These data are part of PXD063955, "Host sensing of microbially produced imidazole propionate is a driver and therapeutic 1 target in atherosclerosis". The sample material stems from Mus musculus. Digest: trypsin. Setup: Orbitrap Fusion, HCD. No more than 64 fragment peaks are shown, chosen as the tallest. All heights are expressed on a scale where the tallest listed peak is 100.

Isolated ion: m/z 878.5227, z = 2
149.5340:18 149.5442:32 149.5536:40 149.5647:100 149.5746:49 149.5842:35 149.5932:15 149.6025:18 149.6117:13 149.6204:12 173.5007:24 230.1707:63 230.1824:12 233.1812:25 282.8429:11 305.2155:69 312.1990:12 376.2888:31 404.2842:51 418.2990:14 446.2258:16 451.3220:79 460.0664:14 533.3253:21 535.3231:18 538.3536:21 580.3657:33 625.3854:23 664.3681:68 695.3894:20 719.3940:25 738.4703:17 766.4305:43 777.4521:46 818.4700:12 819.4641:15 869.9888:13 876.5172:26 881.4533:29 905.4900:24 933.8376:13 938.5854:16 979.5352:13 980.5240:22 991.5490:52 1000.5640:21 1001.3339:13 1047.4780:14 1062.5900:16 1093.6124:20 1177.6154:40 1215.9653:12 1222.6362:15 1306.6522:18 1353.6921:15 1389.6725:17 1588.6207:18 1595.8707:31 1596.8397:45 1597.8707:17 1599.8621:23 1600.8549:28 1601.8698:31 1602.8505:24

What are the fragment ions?
m/z 451.3220: y1 +K(+304.21)
m/z 538.3536: y2 +S
m/z 625.3854: y3 +S
m/z 738.4703: y4 +I
m/z 938.5854: y6 +SI
m/z 418.2990: b1 +(+304.21)-I
m/z 533.3253: b2 +N(+0.98)
m/z 719.3940: b4 +GE
m/z 905.4900: b6 +VS
m/z 1000.5640: b7-H2O
m/z 305.2155: intact tag

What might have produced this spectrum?
  (+304.21)-IN(+0.98)GEVSIISSK(+304.21) (99%)

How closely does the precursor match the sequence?
The m/z should be 878.5210 in theory, so the error is +1.9 ppm.

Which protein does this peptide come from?
CD2-associated protein (Cd2ap, Q9JLQ0), residues 426 to 436.

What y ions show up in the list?
y1, y2, y3, y4 and y6.